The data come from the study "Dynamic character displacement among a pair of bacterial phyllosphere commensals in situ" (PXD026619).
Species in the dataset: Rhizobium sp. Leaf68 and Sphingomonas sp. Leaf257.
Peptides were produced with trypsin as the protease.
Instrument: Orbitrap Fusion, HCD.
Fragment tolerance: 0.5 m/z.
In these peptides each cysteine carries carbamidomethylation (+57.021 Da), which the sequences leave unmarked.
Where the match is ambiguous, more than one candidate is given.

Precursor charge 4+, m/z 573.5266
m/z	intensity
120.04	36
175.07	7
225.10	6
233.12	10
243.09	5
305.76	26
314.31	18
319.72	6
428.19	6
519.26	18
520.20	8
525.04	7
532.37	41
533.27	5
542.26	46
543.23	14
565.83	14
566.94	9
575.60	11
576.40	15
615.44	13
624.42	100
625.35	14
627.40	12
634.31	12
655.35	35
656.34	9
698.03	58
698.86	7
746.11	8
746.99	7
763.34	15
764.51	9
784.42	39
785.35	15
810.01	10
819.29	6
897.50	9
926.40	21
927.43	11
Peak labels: 175.07 -> y1 +R | 519.26 -> y4 +SAW | 634.31 -> y5 +D | 763.34 -> y6 +E | 926.40 -> y7 +Y | 532.37 -> y8^2+ +H | 575.60 -> y9^2+ +S | 624.42 -> y10^2+ +P | 698.03 -> y11^2+ +F | 819.29 -> y13^2+ +EI | 428.19 -> b4 | 542.26 -> b5 +N | 655.35 -> b6 +L | 784.42 -> b7 +E | 897.50 -> b8 +I | 810.01 -> y13-H2O^2+ | 627.40 -> a6 | 120.04 -> immonium F | 520.20 -> y4 isotope | 543.23 -> b5 isotope | 656.34 -> b6 isotope | 764.51 -> y6 isotope | 785.35 -> b7 isotope | 927.43 -> y7 isotope
Match: VRGDNLEIFPSHYEDSAWR (confidence 99%)
PTMs: none | Monoisotopic mass: 2290.0767 Da | Error: +0.3 ppm | Bonds covered: 13 of 18 | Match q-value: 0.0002 | Precursor neutral mass: 2290.077 Da